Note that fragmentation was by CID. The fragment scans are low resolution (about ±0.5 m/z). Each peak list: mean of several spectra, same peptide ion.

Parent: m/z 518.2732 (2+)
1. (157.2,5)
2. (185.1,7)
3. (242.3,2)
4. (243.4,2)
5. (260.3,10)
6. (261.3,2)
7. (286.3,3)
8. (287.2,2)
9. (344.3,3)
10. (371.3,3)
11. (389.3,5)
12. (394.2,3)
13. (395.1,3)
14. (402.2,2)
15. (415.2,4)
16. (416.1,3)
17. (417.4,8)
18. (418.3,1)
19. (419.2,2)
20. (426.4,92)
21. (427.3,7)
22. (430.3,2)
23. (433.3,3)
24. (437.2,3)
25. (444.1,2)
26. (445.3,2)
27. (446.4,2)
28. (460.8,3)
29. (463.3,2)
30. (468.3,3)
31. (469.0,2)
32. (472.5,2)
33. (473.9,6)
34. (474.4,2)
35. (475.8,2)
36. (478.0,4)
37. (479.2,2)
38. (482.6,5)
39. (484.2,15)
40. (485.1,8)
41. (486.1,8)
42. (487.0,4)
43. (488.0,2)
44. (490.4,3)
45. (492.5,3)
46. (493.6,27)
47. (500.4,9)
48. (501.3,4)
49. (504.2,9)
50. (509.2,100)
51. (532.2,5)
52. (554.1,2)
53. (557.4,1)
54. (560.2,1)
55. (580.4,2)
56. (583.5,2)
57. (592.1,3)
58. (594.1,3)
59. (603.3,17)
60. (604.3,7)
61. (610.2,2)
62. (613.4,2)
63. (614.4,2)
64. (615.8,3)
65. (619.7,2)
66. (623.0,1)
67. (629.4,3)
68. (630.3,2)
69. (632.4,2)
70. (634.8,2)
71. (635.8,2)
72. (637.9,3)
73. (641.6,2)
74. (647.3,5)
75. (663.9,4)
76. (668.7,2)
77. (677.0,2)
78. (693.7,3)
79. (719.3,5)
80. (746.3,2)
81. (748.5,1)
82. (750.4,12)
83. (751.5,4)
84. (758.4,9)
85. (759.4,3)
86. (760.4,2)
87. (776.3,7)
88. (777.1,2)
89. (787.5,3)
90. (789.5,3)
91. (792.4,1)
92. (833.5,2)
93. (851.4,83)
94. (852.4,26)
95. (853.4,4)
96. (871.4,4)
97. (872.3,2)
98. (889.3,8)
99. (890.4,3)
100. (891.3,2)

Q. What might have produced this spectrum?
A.
* AITM[Oxidation]VDELK, 0.99

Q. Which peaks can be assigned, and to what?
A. 509.2 -> precursor-H2O++, 426.4 -> y7++, 851.4 -> y7, 852.4 -> y7 isotope, 603.3 -> y5, 750.4 -> y6, 260.3 -> y2, 504.2 -> y4, 758.4 -> b7-H2O, 417.4 -> y7-H2O++, 185.1 -> b2, 604.3 -> y5 isotope, 776.3 -> b7, 389.3 -> y3, 647.3 -> b6, 157.2 -> a2, 532.2 -> b5, 415.2 -> b4-H2O, 751.5 -> y6 isotope, 871.4 -> b8-H2O, 759.4 -> b7-H2O isotope, 286.3 -> b3, 433.3 -> b4, 872.3 -> b8-H2O isotope

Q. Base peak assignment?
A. Ion: precursor-H2O++. m/z: 509.2. Corresponds to the whole peptide after loss of water.